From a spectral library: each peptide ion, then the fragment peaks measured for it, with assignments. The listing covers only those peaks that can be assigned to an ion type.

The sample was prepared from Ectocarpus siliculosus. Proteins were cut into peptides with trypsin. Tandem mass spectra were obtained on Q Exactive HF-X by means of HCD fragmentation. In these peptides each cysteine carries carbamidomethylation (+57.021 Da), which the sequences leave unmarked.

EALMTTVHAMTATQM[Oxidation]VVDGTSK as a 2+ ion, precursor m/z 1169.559
• 201.087 — 127 b(2)
• 234.145 — 161 y(2)
• 314.171 — 237 b(3)
• 335.193 — 86 y(3)
• 374.205 — 88 y(4)-H2O
• 392.214 — 659 y(4)
• 445.212 — 79 b(4)
• 507.241 — 428 y(5)
• 528.247 — 67 b(5)-H2O
• 606.309 — 283 y(6)
• 629.296 — 176 b(12) 2+
• 647.309 — 71 b(6)
• 705.379 — 113 y(7)
• 728.365 — 178 b(7)-H2O
• 746.373 — 61 b(7)
• 764.876 — 64 y(15)-CH4SO 2+
• 788.417 — 71 y(8)-CH4SO
• 796.874 — 167 y(15) 2+
• 817.371 — 95 b(15) 2+
• 852.408 — 83 y(8)
• 855.439 — 90 a(8)
• 865.429 — 101 b(8)-H2O
• 883.435 — 332 b(8)
• 915.459 — 61 y(18)-CH4SO 2+
• 936.463 — 77 b(9)-H2O
• 947.456 — 74 y(18) 2+
• 954.472 — 344 b(9)
• 1012.979 — 85 y(19) 2+
• 1017.518 — 80 y(10)-CH4SO
• 1081.523 — 116 y(10)
• 1085.512 — 200 b(10)
• 1088.555 — 73 y(11)-CH4SO
• 1137.564 — 999 prec-CH4SO 2+
• 1152.550 — 144 y(11)
• 1160.561 — 395 prec-H2O 2+
• 1186.560 — 94 b(11)
• 1189.603 — 115 y(12)-CH4SO
• 1239.588 — 83 b(12)-H2O
• 1253.604 — 165 y(12)
• 1257.595 — 99 b(12)
• 1320.648 — 160 y(13)-CH4SO
• 1358.647 — 68 b(13)
• 1384.646 — 233 y(13)
• 1391.686 — 204 y(14)-CH4SO
• 1455.684 — 292 y(14)
• 1486.709 — 61 b(14)
• 1528.746 — 289 y(15)-CH4SO
• 1592.744 — 463 y(15)
• 1633.738 — 61 b(15)
• 1691.814 — 86 y(16)
• 1732.815 — 72 b(16)
• 1767.874 — 68 b(17)-CH4SO
• 1831.885 — 84 b(17)
• 1882.914 — 79 b(18)-CH4SO
• 1946.914 — 122 b(18)
ID confidence: 0.99

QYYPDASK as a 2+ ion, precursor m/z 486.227
• 70.066 — 262 imm(P)
• 84.045 — 92 imm(Q-NH3)
• 84.081 — 346 imm(K-NH3)
• 101.071 — 112 a(1)
• 129.102 — 824 y(1)-H2O
• 130.086 — 205 y(1)-NH3
• 136.076 — 999 imm(Y)
• 147.113 — 498 y(1)
• 213.087 — 61 internal PD
• 216.135 — 69 y(2)-H2O
• 234.145 — 186 y(2)
• 259.135 — 109 y(5) 2+
• 264.135 — 127 a(2)
• 274.119 — 141 b(2)-H2O
• 284.124 — 60 internal PDA
• 305.182 — 189 y(3)
• 340.666 — 38 y(6) 2+
• 371.157 — 37 internal PDAS
• 420.208 — 80 y(4)
• 437.180 — 81 b(3)-H2O
• 477.219 — 240 prec-H2O 2+
• 499.250 — 36 y(5)-H2O
• 517.261 — 466 y(5)
• 649.260 — 68 b(5)-H2O
• 680.323 — 133 y(6)
ID confidence: 0.99

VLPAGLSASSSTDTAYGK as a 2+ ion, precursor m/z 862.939
• 129.103 — 101 y(1)-H2O
• 130.086 — 35 y(1)-NH3
• 136.076 — 101 imm(Y)
• 141.102 — 217 internal PA-CO
• 147.113 — 66 y(1)
• 169.097 — 338 internal PA
• 185.165 — 299 a(2)
• 186.124 — 46 y(2)-H2O
• 204.135 — 262 y(2)
• 213.160 — 166 b(2)
• 226.119 — 506 internal PAG
• 310.212 — 52 b(3)
• 339.203 — 387 internal LPAG
• 367.198 — 213 y(3)
• 426.235 — 152 internal PAGLS
• 438.274 — 83 b(5)
• 497.275 — 63 internal PAGLSA
• 523.361 — 42 a(6)
• 539.282 — 160 y(5)
• 551.355 — 65 b(6)
• 654.313 — 55 y(6)
• 747.857 — 146 y(16)-H2O 2+
• 755.360 — 71 y(7)
• 756.863 — 999 y(16) 2+
• 842.385 — 141 y(8)
• 929.422 — 181 y(9)
• 998.437 — 29 y(10)-H2O
• 1016.452 — 350 y(10)
• 1087.490 — 267 y(11)
• 1156.509 — 46 y(12)-H2O
• 1174.523 — 565 y(12)
• 1287.614 — 77 y(13)
• 1344.629 — 234 y(14)
• 1415.668 — 95 y(15)
• 1512.721 — 165 y(16)
ID confidence: 0.99